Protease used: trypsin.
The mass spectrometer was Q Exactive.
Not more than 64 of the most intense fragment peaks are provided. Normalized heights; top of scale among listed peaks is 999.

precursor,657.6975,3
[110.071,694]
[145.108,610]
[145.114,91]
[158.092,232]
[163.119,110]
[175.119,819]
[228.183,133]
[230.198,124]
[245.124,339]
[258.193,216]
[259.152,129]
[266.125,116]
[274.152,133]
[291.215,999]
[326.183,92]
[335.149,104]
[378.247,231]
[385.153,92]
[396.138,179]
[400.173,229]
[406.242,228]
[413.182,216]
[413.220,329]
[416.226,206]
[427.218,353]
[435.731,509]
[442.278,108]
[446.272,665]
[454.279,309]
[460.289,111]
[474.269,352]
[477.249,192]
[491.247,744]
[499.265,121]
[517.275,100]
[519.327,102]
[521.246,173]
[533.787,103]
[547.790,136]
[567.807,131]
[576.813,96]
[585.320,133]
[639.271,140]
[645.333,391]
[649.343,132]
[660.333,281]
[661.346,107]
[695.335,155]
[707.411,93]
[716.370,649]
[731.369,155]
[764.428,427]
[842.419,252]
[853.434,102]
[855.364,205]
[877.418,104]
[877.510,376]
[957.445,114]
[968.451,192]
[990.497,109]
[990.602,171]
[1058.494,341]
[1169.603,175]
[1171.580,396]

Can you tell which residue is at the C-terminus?
It is lysine (K).

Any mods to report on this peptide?
The answer is yes: an iTRAQ 4-plex tag on the N-terminus and an iTRAQ 4-plex tag on K16.

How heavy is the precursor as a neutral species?
In daltons, 1970.071, from (m/z − 1.00728) × 3.

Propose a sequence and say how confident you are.
[iTRAQ4plex]-EAATQAHQILGSTIDK[iTRAQ4plex] - 0.99

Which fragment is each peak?
- 291.215: y1
- 406.242: y2
- 519.327: y3
- 707.411: y5
- 764.428: y6
- 877.510: y7
- 990.602: y8
- 274.152: b1
- 416.226: b3
- 517.275: b4
- 645.333: b5
- 716.370: b6
- 853.434: b7
- 427.218: b7^2
- 491.247: b8^2
- 547.790: b9^2
- 499.265: b4-18
- 110.071: imm(H)
- 145.108: cleaved tag

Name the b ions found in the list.
b1, b3, b4, b5, b6, b7, b8 and b9.

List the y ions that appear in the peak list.
y1, y2, y3, y5, y6, y7 and y8.